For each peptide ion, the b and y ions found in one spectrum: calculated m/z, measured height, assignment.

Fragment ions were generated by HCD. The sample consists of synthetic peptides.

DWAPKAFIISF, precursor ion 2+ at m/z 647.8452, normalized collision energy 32
166.086/72 <y(1)>
253.118/100 <y(2)>
302.114/42 <b(2)>
366.202/4 <y(3)>
373.151/9 <b(3)>
408.706/2 <b(7)++>
669.336/6 <b(6)>
816.404/28 <b(7)>
922.540/17 <y(8)>
929.488/37 <b(8)>
993.577/6 <y(9)>
1042.572/6 <b(9)>

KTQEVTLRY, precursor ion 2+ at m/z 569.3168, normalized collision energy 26
182.081/3 <y(1)>
230.150/11 <b(2)>
338.182/5 <y(2)>
358.208/3 <b(3)>
451.266/5 <y(3)>
454.745/3 <y(7)++>
478.780/19 <b(8)++>
487.251/4 <b(4)>
505.269/6 <y(8)++>
552.314/23 <y(4)>
586.320/7 <b(5)>
651.382/25 <y(5)>
687.367/3 <b(6)>
780.425/32 <y(6)>
800.451/2 <b(7)>
908.484/62 <y(7)>
1009.531/100 <y(8)>

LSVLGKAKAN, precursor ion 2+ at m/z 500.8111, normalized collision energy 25
133.061/23 <y(1)>
201.123/36 <b(2)>
204.098/19 <y(2)>
294.677/2 <y(6)++>
300.192/46 <b(3)>
332.193/7 <y(3)>
351.219/29 <y(7)++>
399.266/4 <b(8)++>
400.753/100 <y(8)++>
403.230/18 <y(4)>
413.276/18 <b(4)>
434.784/26 <b(9)++>
444.269/83 <y(9)++>
470.297/3 <b(5)>
531.325/14 <y(5)>
588.346/100 <y(6)>
598.392/3 <b(6)>
669.429/5 <b(7)>
701.430/55 <y(7)>
797.524/9 <b(8)>
800.499/16 <y(8)>
868.561/9 <b(9)>
887.531/7 <y(9)>

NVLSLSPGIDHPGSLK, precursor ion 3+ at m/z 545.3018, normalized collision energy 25
147.113/2 <y(1)>
214.119/29 <b(2)>
327.203/9 <b(3)>
414.235/3 <b(4)>
433.740/1 <y(8)++>
462.251/1 <y(9)++>
501.303/7 <y(5)>
510.777/63 <y(10)++>
554.293/28 <y(11)++>
610.835/14 <y(12)++>
614.351/2 <b(6)>
638.362/4 <y(6)>
654.351/38 <y(13)++>
710.893/100 <y(14)++>
711.404/56 <b(7)>
753.389/5 <y(7)>
760.428/1 <y(15)++>
866.473/2 <y(8)>
923.495/3 <y(9)>
1020.547/29 <y(10)>
1107.579/4 <y(11)>
1220.663/1 <y(12)>

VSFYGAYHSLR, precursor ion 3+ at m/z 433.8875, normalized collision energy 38
175.119/30 <y(1)>
187.108/16 <b(2)>
256.651/28 <y(4)++>
288.203/9 <y(2)>
338.182/18 <y(5)++>
373.701/7 <y(6)++>
375.235/46 <y(3)>
402.212/25 <y(7)++>
483.743/10 <y(8)++>
512.294/57 <y(4)>
675.357/37 <y(5)>
746.394/19 <y(6)>
803.416/100 <y(7)>
966.479/40 <y(8)>
1113.548/1 <y(9)>

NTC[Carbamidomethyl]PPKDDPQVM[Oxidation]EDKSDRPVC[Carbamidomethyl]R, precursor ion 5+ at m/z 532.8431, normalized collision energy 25
216.098/29 <b(2)>
376.129/9 <b(3)>
378.189/5 <y(9)+++>
445.219/7 <y(7)++>
470.215/10 <y(11)+++>
503.238/20 <y(12)+++>
509.267/10 <y(8)++>
578.275/100 <y(14)+++>
616.617/6 <y(15)+++>
631.301/14 <y(10)++>
654.960/9 <y(16)+++>
704.819/19 <y(11)++>
730.009/8 <y(18)+++>
754.353/8 <y(12)++>
762.360/18 <y(19)+++>
928.383/5 <b(8)>

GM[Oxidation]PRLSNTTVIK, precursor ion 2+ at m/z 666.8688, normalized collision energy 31
147.113/71 <y(1)>
205.064/11 <b(2)>
260.197/86 <y(2)>
359.265/14 <y(3)>
437.216/3 <b(8)++>
460.313/3 <y(4)>
487.740/10 <b(9)++>
537.274/7 <b(10)++>
564.840/11 <y(10)++>
571.302/2 <b(5)>
772.377/4 <b(7)>
873.425/8 <b(8)>
974.472/46 <b(9)>
1073.541/100 <b(10)>
1128.674/3 <y(10)>
1186.625/39 <b(11)>

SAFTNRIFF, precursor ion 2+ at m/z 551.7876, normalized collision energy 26
159.076/40 <b(2)>
166.086/49 <y(1)>
306.145/17 <b(3)>
313.155/58 <y(2)>
339.172/11 <b(6)++>
395.714/10 <b(7)++>
399.219/2 <y(6)++>
407.193/6 <b(4)>
426.239/2 <y(3)>
469.248/11 <b(8)++>
472.753/49 <y(7)++>
508.272/2 <y(8)++>
582.340/6 <y(4)>
677.337/22 <b(6)>
696.383/42 <y(5)>
790.421/85 <b(7)>
797.430/100 <y(6)>
937.489/47 <b(8)>
944.499/87 <y(7)>
1015.536/3 <y(8)>